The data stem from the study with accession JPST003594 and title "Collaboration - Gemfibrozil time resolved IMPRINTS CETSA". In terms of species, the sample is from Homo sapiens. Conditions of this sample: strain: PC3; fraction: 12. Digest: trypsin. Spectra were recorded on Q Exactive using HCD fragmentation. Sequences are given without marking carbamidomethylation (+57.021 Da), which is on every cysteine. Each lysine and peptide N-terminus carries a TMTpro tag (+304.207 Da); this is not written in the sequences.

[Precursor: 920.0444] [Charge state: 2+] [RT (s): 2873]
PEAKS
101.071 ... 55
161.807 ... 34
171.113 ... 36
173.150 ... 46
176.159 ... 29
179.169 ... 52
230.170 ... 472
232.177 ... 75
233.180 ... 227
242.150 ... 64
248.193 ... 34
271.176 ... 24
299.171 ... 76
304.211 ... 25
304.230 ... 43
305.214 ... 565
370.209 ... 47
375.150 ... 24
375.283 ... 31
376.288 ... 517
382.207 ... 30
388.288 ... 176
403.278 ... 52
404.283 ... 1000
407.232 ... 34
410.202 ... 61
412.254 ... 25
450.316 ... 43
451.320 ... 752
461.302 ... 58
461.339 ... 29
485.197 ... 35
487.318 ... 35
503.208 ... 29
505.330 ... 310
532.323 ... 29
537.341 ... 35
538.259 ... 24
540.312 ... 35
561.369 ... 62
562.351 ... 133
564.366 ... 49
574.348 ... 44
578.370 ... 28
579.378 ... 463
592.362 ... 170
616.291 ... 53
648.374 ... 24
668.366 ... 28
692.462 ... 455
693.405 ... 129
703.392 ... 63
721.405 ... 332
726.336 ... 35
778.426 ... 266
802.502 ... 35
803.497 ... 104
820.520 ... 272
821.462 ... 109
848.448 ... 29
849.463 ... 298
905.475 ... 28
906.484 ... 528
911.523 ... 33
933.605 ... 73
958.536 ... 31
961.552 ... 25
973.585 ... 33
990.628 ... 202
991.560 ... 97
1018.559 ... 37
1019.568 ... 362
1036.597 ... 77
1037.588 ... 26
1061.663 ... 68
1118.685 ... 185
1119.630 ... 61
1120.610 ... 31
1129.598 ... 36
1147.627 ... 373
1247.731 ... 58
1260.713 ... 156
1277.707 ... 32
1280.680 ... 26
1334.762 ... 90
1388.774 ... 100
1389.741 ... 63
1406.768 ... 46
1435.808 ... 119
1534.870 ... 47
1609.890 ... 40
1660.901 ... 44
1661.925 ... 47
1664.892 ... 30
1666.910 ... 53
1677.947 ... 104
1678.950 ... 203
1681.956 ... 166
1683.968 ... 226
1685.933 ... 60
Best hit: VTSEGAGLQLQK, 99%
Elemental formula: C68[13C]14H141N17[15N]4O25
Monoisotopic mass: 1838.0759 Da
Explained intensity: 69%
Bonds covered: 11 of 11
From protein: Lysosomal alpha-glucosidase (GAA, P10253)
Residues: 892-903
Peak labels: 101.07 -> imm(Q); 171.11 -> internal GL; 242.15 -> internal LQ; 299.17 -> internal GLQ; 305.21 -> tag ion; 370.21 -> internal QLQ; 375.15 -> internal TSEG; 376.29 -> a1; 404.28 -> b1; 412.25 -> internal GLQL; 451.32 -> y1; 487.32 -> b2-H2O; 505.33 -> b2; 561.37 -> y2-H2O; 562.35 -> y2-NH3; 564.37 -> a3; 574.35 -> b3-H2O; 579.38 -> y2; 592.36 -> b3; 692.46 -> y3; 703.39 -> b4-H2O; 721.41 -> b4; 778.43 -> b5; 803.50 -> y4-NH3; 820.52 -> y4; 849.46 -> b6; 906.48 -> b7; 911.52 -> precursor-NH3^2; 933.61 -> y5; 990.63 -> y6; 1019.57 -> b8; 1061.66 -> y7; 1118.69 -> y8; 1119.63 -> a9; 1147.63 -> b9; 1247.73 -> y9; 1260.71 -> b10; 1334.76 -> y10; 1388.77 -> b11; 1435.81 -> y11